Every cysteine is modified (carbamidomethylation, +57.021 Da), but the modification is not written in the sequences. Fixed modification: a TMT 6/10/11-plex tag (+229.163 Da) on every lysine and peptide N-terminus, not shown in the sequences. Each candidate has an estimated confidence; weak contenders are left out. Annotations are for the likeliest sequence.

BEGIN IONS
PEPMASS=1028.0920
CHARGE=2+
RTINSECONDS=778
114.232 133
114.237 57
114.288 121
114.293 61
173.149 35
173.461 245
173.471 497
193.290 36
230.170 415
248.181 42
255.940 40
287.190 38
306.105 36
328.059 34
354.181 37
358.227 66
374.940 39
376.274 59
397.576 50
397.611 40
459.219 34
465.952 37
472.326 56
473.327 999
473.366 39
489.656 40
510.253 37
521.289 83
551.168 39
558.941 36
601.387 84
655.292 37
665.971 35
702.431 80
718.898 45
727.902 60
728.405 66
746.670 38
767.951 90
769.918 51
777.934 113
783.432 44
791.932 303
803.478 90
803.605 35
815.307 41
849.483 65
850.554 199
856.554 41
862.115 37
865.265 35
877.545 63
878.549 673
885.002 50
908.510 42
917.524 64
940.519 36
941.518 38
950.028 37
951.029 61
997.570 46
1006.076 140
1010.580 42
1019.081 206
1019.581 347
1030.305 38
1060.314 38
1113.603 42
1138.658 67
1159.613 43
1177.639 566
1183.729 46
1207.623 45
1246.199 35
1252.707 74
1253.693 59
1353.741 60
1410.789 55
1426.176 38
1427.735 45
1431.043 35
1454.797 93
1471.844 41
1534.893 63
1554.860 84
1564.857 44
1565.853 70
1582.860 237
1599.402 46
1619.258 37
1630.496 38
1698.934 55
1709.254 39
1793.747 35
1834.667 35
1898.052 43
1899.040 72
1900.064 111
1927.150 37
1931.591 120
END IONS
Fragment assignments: y1 = 376.274, y2 = 473.327, y3 = 601.387, y4 = 702.431, y5 = 803.478, y6 = 917.524, y8 = 1177.639, y9 = 1534.893, y9(2+) = 767.951, y10(2+) = 849.483, y11(2+) = 885.002, b1 = 287.190, b2 = 358.227, b3 = 521.289, b4 = 878.549, b6 = 1138.658, b7 = 1252.707, b8 = 1353.741, b9 = 1454.797, b9(2+) = 727.902, b10 = 1582.860, b10(2+) = 791.932, b9-H2O(2+) = 718.898, b10-H2O = 1564.857, a4 = 850.554, a10 = 1554.860, prec-H2O(2+) = 1019.081, prec-NH3(2+) = 1019.581, whole tag = 230.170, b9(2+)+i = 728.405, b10-H2O+i = 1565.853
Potential peptides:
1) GAYKPYNTTQPK [very strong]
Modified residues: only the fixed ones
Calculated monoisotopic mass: 2054.1769 Da
Precursor mass error: -3.6 ppm
Backbone bonds with an ion: 10 of 11
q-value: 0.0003
Taxon: Chaetomium thermophilum
Precursor neutral mass: 2054.169 Da
Stretches of unproven order: P5-Y6

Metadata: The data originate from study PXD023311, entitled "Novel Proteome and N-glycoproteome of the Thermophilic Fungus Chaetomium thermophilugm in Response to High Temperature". Species of origin: Thermochaetoides thermophila. Recorded for this sample: strain: CGMCC 3.17990; material: mycelium; medium: CCM medium; time: 3 days growth; temperature: 30, 50 and 55 °C mixed in one TMT set; fraction: 7. The protease here was trypsin. Run on Q Exactive Plus, fragmented with HCD.